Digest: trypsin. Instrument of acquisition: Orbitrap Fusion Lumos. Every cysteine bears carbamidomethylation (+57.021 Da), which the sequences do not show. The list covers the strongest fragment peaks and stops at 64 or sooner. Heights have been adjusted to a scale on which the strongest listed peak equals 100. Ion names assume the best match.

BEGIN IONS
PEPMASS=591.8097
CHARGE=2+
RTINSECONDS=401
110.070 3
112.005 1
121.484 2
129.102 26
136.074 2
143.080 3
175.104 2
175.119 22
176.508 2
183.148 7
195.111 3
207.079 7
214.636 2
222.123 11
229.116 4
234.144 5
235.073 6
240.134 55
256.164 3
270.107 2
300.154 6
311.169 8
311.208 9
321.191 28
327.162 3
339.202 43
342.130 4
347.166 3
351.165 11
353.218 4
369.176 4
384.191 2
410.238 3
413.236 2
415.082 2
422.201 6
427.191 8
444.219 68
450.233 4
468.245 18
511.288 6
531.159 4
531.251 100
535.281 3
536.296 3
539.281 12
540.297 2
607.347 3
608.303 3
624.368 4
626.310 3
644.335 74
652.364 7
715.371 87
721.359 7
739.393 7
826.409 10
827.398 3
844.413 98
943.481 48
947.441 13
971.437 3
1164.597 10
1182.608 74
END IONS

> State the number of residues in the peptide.
11 residues.

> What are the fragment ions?
531.251 y5; 844.413 y8; 715.371 y7; 1182.608 precursor; 644.335 y6; 444.219 y4; 240.134 b2; 943.481 y9; 339.202 b3; 321.191 b3-H2O; 175.119 y1; 468.245 b4; 539.281 b5; 222.123 b2-H2O; 826.409 y8-H2O; 311.208 a3; 427.191 y4-NH3; 652.364 b6; 739.393 b7; 511.288 a5; 300.154 internal VEA; 450.233 b4-H2O; 229.116 internal VE; 624.368 a6; 536.296 y10²⁺; 347.166 y3; 270.107 internal PGD; 413.236 internal VEAL

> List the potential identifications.
- [Gln->pyro-Glu]-QKVEALSPGDR (prob. 99%)

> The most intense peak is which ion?
At m/z 531.251: y5, corresponding to the last 5 residues (SPGDR), charge 1+.

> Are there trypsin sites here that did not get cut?
1 found, after K2.

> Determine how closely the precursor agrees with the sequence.
That is an error of +0.7 ppm, since the calculated m/z is 591.8093.